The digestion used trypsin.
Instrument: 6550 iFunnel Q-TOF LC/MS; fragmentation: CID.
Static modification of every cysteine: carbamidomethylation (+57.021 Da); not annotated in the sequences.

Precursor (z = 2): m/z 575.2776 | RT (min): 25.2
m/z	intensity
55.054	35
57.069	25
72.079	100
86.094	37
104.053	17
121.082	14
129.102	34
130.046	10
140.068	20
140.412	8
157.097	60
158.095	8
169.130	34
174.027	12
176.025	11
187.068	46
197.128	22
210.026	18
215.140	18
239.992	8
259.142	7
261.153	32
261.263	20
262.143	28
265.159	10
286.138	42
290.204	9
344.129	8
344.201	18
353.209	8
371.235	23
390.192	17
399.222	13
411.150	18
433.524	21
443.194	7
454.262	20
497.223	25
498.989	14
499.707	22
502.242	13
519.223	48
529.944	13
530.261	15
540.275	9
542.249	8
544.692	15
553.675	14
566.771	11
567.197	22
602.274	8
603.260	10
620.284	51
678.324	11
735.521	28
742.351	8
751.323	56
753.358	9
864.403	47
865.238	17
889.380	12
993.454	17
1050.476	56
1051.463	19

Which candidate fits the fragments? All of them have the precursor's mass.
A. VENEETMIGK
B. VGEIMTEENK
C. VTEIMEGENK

The answer is B, VGEIMTEENK. b and y ions matched: 1 for A, 13 for B and 4 for C.

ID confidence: confident
Fragment annotation:
m/z 261.153: y2
m/z 390.192: y3
m/z 620.284: y5
m/z 751.323: y6
m/z 864.403: y7
m/z 993.454: y8
m/z 497.223: y8 2+
m/z 1050.476: y9
m/z 157.097: b2
m/z 286.138: b3
m/z 399.222: b4
m/z 530.261: b5
m/z 889.380: b8
m/z 602.274: y5-H2O
m/z 603.260: y5-NH3
m/z 742.351: b7-H2O
m/z 129.102: a2
m/z 566.771: p-NH3 2+
m/z 187.068: int GE
m/z 72.079: imm V
m/z 86.094: imm L/I
m/z 104.053: imm M